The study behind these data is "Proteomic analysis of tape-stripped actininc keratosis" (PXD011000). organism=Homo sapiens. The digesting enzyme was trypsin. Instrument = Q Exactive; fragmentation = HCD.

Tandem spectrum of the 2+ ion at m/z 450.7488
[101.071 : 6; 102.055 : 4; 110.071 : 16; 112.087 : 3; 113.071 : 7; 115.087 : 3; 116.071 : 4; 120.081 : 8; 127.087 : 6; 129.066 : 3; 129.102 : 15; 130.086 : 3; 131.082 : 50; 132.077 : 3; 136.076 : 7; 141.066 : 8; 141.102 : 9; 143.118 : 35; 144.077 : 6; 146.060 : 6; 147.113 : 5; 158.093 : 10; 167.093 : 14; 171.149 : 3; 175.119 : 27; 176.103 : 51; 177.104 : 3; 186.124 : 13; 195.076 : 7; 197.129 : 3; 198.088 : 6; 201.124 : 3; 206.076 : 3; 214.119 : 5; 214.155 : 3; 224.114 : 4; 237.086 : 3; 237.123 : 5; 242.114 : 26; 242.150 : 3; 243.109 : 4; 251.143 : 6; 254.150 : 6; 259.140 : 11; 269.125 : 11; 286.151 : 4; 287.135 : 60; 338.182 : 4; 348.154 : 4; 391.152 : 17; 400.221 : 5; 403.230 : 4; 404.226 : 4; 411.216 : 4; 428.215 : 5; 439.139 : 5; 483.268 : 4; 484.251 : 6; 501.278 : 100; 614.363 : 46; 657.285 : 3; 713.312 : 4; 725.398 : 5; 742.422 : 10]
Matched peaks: y1 (175.119); y3 (404.226); y4 (501.278); y4^2 (251.143); y5 (614.363); y6 (742.422); b2 (287.135); b3 (400.221); y1-17 (158.093); y2-17 (286.151); y4-18 (483.268); y4-17 (484.251); y6-17 (725.398); b2-18 (269.125); a1 (131.082); a2 (259.140); int(QI-28) (214.155); int(QI) (242.150); imm. Q (101.071); imm. R-17 (112.087)
Peptide candidates:
  [Carbamidomethyl]-TQIPTQR - probable, 85%
Modifications: carbamidomethylation on the N-terminus | Monoisotopic mass: 899.4825 Da | Share of listed intensity explained: 51% | Bond coverage: 5 of 6 | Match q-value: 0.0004 | Observed mass: 899.483 Da